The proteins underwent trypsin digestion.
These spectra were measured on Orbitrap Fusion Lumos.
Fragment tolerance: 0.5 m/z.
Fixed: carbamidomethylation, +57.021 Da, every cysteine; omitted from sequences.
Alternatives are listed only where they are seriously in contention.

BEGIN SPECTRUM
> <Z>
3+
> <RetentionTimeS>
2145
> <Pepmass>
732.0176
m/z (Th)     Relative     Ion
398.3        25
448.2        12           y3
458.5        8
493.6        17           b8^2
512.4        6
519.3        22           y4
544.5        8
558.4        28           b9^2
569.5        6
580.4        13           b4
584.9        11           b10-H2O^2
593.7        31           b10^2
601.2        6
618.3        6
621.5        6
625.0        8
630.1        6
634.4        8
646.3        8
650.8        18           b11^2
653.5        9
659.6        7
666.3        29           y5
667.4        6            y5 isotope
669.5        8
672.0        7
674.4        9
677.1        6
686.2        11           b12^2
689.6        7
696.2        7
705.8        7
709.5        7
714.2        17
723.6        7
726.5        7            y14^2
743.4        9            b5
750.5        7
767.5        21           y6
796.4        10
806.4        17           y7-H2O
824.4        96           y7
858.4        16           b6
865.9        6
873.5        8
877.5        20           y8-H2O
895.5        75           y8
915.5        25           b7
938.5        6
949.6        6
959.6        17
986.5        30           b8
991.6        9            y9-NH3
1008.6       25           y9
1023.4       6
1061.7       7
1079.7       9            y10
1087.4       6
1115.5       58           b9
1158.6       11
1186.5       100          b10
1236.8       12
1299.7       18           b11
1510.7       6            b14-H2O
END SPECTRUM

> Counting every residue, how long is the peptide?
It has 19 residues.

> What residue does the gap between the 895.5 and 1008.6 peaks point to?
The gap amounts to 113.1; the matching residue is leucine or isoleucine (L/I) at residue mass 113.1.

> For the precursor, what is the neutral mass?
Using (m/z − 1.00728) × 3, the mass is 2193.031 Da.

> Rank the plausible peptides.
RYPYYDGAEALAGTFAICR
Reliability: very high, 99%

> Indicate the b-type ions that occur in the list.
b4, b5, b6, b7, b8, b9, b10, b11 and b12.

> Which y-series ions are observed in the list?
y3, y4, y5, y6, y7, y8, y9, y10 and y14.

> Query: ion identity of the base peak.
The peak at m/z 1186.5 belongs to b10, i.e. the first 10 residues (RYPYYDGAEA), charge 1+.

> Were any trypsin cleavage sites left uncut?
1; cleavage was missed after R1.